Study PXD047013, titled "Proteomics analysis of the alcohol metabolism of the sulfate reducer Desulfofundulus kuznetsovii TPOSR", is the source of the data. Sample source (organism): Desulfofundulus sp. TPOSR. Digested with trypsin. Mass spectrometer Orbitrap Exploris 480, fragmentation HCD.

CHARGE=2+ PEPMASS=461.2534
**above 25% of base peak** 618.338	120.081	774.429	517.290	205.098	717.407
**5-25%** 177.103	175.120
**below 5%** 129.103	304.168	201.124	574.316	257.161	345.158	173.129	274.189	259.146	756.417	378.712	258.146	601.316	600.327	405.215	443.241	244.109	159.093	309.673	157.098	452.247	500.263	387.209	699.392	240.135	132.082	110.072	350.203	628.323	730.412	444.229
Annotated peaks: y(1) +R at 175.120, y(2) +V at 274.189, y(4) +GW at 517.290, y(4)++ at 259.146, y(5) +T at 618.338, y(5)++ at 309.673, y(6) +V at 717.407, y(7) +G at 774.429, b(2) +FG at 205.098, b(3) +V at 304.168, b(4) +T at 405.215, y(2)-NH3 at 257.161, y(3)-NH3 at 443.241, y(4)-NH3 at 500.263, y(5)-H2O at 600.327, y(5)-NH3 at 601.316, y(6)-H2O at 699.392, y(6)-H2O++ at 350.203, y(7)-H2O at 756.417, y(7)-H2O++ at 378.712, b(5)-H2O at 444.229, a(2) at 177.103, precursor-H2O++ at 452.247, int(GV-CO) at 129.103, int(GV) at 157.098, int(VT-CO) at 173.129, int(VT) at 201.124, int(GVT-H2O) at 240.135, int(GW) at 244.109, int(GVT) at 258.146, int(TGW) at 345.158, Imm-F at 120.081, Imm-W at 159.093
Suggested sequence: FGVTGWVR (confidence 0.99)
Modifications: none
Chemical formula: C44H64N12O10
Calculated monoisotopic mass: 920.4868 Da
Precursor error: +5.9 ppm
Cleavages seen: 6 of 7
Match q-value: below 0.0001
From protein: Acylphosphatase (SAMN02745219_03267, A0A1M6LXJ6)
Protein positions: 28-35
Observed mass: 920.492 Da
Order taken from the database: G5-W6